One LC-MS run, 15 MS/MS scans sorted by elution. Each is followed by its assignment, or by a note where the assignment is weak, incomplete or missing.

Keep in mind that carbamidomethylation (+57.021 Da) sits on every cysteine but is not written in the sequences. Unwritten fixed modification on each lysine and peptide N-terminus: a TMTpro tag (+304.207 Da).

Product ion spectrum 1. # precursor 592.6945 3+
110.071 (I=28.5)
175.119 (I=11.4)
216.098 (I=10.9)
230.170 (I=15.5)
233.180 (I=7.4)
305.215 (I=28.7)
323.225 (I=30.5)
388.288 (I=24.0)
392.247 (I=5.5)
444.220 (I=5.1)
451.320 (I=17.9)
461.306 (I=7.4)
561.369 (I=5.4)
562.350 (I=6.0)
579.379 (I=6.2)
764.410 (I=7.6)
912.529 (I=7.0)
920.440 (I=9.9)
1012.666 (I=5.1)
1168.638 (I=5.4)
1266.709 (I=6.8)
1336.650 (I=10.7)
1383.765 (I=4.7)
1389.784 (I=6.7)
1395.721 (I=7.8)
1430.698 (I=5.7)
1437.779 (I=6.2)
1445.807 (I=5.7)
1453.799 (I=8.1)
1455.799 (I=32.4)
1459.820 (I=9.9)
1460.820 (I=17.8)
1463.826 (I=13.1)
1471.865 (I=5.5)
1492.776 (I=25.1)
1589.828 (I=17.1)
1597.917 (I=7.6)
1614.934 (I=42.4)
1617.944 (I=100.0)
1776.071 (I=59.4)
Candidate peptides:
#1 SVASDEKK, probability 0.90
Modifications: only the fixed ones | Observed mass: 1775.062 Da
Marked peaks:
mz,ion
305.215,whole tag
392.247,b1
451.320,y1
562.350,b3
764.410,b5
1012.666,y3
1776.071,precursor

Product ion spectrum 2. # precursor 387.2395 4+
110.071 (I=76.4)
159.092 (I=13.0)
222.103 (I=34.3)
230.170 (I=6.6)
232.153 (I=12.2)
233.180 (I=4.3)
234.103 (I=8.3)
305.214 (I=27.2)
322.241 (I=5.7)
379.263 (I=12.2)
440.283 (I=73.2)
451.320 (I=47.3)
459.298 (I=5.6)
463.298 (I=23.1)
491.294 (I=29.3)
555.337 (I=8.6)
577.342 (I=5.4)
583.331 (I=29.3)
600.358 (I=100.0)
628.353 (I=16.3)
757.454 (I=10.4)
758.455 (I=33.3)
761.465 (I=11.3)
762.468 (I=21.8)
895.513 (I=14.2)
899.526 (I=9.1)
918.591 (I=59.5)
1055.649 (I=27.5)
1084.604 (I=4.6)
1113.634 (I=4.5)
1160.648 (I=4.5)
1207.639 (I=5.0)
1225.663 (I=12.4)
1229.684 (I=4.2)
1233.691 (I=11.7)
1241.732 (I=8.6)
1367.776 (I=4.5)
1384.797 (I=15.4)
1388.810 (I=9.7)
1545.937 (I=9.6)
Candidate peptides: unassigned
Observed mass: 1544.929 Da

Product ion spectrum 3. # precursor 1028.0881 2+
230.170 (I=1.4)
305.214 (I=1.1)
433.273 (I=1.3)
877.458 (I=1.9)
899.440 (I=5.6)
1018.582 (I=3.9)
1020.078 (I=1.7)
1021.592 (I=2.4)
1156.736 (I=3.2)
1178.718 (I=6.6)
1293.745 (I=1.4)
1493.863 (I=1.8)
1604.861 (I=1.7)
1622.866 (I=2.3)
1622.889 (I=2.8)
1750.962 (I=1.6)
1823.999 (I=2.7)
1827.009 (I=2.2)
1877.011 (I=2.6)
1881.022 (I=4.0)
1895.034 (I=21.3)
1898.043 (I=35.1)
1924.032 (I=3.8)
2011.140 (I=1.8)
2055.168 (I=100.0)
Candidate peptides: unassigned
Observed mass: 2054.162 Da

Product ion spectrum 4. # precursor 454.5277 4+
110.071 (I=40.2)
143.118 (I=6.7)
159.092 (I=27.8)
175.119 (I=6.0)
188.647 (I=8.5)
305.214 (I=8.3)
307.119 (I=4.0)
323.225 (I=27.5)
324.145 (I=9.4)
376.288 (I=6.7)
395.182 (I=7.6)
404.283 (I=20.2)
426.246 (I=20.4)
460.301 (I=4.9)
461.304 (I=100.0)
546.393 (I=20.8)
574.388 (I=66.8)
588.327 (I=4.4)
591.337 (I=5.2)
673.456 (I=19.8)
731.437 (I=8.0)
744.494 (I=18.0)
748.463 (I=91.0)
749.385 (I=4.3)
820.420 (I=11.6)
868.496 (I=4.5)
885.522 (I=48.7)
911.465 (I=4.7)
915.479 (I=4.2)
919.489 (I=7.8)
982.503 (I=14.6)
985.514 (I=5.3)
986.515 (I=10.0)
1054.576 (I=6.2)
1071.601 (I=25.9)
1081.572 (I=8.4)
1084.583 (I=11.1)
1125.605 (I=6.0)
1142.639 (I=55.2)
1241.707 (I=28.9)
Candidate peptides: no reliable match
Observed mass: 1814.082 Da

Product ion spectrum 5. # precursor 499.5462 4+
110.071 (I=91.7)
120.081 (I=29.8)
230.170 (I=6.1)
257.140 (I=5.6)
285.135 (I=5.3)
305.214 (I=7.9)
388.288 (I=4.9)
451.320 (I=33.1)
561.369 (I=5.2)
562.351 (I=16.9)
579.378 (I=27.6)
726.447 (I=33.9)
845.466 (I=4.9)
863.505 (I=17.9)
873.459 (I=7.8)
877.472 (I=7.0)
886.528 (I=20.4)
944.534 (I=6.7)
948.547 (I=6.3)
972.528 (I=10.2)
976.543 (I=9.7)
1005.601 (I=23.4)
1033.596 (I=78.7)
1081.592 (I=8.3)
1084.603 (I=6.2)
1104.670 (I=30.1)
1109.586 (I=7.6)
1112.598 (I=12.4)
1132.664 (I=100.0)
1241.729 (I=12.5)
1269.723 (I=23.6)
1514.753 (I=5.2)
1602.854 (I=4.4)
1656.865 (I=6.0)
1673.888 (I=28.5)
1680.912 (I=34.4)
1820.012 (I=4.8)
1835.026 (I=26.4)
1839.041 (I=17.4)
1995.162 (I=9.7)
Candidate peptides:
#1 ELSTQRLHFQK, probability 0.85
Modifications: only the fixed ones | Protein match: Family with sequence similarity 186, member B (Fam186b, D4ADP4) | Protein positions: 273-283 | Observed mass: 1994.156 Da
Marked peaks:
mz,ion
110.071,Imm-H
120.081,Imm-F
257.140,internal HF-CO
285.135,internal HF
305.214,whole tag
451.320,y1
561.369,y2-H2O
562.351,y2-NH3
579.378,y2
726.447,y3
845.466,b5-H2O
863.505,y4
1104.670,a7
1132.664,b7
1241.729,a8
1269.723,b8
1995.162,precursor

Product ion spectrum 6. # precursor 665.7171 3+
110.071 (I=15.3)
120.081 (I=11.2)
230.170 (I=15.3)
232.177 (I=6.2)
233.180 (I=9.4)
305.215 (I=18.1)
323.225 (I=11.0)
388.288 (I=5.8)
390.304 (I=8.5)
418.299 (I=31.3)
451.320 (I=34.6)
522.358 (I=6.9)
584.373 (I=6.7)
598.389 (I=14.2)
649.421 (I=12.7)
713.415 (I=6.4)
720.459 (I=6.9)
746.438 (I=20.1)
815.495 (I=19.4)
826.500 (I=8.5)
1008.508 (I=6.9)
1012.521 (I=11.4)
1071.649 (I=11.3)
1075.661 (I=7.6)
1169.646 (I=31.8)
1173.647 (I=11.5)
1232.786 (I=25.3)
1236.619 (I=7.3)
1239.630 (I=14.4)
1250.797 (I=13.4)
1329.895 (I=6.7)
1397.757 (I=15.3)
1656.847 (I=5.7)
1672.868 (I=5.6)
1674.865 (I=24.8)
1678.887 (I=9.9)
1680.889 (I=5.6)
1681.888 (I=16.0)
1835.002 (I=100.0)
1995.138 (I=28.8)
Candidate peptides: not identified
Observed mass: 1994.129 Da

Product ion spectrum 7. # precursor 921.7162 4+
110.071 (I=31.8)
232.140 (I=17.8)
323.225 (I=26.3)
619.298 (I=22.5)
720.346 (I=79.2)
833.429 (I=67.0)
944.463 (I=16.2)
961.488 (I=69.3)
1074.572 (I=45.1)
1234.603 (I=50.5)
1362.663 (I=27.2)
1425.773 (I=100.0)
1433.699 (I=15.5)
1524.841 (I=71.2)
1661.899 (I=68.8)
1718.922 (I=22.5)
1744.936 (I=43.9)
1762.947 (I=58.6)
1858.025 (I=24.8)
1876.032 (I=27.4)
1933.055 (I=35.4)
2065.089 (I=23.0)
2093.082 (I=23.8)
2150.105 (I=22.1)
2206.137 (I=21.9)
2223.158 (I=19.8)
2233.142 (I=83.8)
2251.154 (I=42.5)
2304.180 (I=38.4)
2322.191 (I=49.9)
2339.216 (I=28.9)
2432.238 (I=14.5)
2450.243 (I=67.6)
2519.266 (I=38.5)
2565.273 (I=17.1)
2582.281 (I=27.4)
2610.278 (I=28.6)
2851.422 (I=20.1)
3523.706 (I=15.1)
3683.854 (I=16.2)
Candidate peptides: none found
Observed mass: 3682.836 Da

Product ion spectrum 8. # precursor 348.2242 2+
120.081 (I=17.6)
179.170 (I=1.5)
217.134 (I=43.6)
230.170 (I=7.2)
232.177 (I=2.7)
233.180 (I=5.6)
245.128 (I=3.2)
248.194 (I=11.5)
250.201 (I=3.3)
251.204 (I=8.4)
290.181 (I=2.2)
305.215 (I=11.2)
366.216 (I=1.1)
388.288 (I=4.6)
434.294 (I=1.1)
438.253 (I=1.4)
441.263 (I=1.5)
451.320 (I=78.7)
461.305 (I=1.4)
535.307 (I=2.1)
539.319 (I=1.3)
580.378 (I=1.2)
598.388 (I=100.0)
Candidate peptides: none found
Observed mass: 694.434 Da

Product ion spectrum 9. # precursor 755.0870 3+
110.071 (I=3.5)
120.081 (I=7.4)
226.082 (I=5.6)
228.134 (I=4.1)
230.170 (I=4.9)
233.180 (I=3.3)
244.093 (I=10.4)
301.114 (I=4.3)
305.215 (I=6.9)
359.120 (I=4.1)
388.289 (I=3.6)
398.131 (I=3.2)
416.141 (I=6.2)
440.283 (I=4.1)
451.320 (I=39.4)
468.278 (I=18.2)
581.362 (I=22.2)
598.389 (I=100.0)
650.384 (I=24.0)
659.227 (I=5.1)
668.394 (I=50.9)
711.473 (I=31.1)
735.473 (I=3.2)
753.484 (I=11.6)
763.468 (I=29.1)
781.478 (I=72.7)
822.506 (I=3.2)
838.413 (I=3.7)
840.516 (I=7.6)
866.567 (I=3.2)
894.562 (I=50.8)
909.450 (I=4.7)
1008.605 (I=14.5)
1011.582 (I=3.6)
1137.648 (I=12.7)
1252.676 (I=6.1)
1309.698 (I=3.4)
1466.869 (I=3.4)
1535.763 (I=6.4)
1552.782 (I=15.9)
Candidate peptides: no reliable match
Observed mass: 2262.239 Da

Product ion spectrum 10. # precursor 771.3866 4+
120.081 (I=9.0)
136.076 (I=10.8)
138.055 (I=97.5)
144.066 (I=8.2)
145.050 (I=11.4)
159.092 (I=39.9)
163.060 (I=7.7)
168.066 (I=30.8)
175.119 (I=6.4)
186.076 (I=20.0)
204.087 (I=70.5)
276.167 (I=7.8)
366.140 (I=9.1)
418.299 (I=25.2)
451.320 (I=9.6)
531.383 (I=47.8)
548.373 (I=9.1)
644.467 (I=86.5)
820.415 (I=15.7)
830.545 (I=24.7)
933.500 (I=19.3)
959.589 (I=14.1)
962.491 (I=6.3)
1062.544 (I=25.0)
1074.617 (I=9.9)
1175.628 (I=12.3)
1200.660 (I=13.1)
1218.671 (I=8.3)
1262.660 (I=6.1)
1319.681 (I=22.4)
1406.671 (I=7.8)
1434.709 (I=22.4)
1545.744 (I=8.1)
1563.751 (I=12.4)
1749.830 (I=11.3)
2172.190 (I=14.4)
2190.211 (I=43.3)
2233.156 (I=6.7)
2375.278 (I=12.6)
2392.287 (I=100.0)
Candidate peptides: unidentified
Observed mass: 3081.517 Da

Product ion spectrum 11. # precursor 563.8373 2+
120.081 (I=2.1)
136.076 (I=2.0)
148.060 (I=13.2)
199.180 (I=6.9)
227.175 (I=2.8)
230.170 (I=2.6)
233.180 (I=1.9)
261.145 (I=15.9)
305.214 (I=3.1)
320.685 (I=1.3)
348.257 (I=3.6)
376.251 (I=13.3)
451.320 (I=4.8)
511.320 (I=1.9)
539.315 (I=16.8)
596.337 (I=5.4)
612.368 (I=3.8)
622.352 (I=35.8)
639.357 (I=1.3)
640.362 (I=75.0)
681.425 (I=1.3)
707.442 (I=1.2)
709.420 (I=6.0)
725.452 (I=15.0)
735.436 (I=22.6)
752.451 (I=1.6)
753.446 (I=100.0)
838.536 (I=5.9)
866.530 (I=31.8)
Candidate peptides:
#1 AYTLLIE, probability 0.95
Modifications: only the fixed ones | Protein match: Lethal(2) giant larvae protein homolog 1 (Llgl1, G3V6I1) | Protein positions: 1061-1067 | Observed mass: 1125.660 Da
Marked peaks:
mz,ion
136.076,Imm-Y
148.060,y1
199.180,internal LL-CO
227.175,internal LL
261.145,y2
305.214,whole tag
348.257,a1
376.251,b1
511.320,a2
539.315,b2
612.368,a3
622.352,b3-H2O
640.362,b3
725.452,a4
735.436,b4-H2O
753.446,b4
838.536,a5
866.530,b5

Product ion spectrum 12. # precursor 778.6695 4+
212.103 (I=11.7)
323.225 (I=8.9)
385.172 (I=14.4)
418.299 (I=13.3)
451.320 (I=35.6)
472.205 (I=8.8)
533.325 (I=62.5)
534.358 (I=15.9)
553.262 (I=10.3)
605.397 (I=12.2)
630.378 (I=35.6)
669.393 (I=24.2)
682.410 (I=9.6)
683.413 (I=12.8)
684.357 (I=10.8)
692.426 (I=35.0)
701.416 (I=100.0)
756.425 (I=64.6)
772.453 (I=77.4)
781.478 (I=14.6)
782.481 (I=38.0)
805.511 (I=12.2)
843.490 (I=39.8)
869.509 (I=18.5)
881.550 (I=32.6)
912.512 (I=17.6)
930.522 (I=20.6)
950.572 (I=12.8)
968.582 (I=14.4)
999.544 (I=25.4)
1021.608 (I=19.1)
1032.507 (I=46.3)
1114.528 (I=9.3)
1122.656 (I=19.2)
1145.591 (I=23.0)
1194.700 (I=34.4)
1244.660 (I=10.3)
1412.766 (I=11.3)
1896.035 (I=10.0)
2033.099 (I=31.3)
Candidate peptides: not identified
Observed mass: 3110.649 Da

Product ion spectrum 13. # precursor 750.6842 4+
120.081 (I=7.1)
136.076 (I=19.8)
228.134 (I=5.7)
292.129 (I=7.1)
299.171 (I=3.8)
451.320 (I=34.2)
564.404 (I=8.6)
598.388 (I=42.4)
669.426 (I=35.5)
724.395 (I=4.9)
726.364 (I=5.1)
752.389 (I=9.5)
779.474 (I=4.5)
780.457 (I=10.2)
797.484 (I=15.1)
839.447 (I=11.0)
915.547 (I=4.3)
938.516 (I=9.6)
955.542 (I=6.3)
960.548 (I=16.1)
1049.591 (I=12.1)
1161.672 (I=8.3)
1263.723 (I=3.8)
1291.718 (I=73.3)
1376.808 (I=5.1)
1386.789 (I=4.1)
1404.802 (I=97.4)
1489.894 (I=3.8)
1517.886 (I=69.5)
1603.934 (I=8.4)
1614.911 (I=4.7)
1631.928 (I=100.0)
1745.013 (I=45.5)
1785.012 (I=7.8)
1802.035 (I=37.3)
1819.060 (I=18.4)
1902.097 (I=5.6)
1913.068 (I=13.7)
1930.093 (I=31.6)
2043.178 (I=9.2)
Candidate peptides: not identified
Observed mass: 2998.708 Da

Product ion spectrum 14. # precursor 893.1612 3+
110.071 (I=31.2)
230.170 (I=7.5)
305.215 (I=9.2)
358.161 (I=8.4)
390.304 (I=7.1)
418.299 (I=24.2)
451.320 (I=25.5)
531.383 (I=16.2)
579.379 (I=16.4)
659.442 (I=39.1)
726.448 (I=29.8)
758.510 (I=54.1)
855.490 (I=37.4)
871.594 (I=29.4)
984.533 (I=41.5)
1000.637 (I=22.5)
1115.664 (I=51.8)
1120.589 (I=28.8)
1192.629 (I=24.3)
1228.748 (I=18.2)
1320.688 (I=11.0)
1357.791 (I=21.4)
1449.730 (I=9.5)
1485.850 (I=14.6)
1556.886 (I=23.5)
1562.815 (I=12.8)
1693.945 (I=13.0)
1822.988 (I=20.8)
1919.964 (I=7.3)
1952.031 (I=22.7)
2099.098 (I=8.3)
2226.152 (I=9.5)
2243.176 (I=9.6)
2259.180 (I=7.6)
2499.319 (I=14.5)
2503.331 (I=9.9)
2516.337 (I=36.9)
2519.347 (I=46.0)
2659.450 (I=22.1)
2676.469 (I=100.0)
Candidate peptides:
#1 LLQVLEDLEQAHEEFQK, probability 0.99
Modifications: only the fixed ones | Protein match: RAS protein activator like 1 (Rasal1, D3ZHY9) | Protein positions: 783-799 | Observed mass: 2676.462 Da
Marked peaks:
mz,ion
110.071,Imm-H
305.215,whole tag
358.161,internal LED
390.304,a1
418.299,b1
451.320,y1
531.383,b2
579.379,y2
659.442,b3
726.448,y3
758.510,b4
855.490,y4
871.594,b5
984.533,y5
1000.637,b6
1115.664,b7
1192.629,y7
1228.748,b8
1320.688,y8
1357.791,b9
1449.730,y9
1485.850,b10
1556.886,b11
1562.815,y10
1693.945,b12
1822.988,b13
1919.964,y13
1952.031,b14
2099.098,b15

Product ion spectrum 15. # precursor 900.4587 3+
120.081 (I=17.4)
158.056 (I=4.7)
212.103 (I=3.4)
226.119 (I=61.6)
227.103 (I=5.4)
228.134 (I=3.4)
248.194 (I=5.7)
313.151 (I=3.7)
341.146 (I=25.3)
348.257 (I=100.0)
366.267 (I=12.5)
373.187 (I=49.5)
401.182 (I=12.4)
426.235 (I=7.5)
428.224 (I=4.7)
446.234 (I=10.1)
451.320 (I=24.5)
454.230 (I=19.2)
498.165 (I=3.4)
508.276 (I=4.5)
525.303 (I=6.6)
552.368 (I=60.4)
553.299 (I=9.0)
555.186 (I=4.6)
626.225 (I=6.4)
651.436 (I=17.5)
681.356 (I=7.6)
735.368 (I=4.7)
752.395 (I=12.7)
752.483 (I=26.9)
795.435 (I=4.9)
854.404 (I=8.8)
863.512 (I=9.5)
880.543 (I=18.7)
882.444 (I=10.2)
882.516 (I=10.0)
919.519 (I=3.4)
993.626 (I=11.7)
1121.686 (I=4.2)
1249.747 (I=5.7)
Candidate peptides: no peptide assigned
Observed mass: 2698.354 Da

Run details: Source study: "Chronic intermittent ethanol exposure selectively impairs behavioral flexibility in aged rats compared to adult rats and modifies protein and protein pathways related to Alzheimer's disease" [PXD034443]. Source organism: Rattus norvegicus. Conditions of this sample: material: hippocampus; time: aged (70 weeks old at start); tmt mix: ethanol gavage and water gavage rats; fraction: 4. The digesting enzyme was trypsin. Data were collected on Q Exactive HF.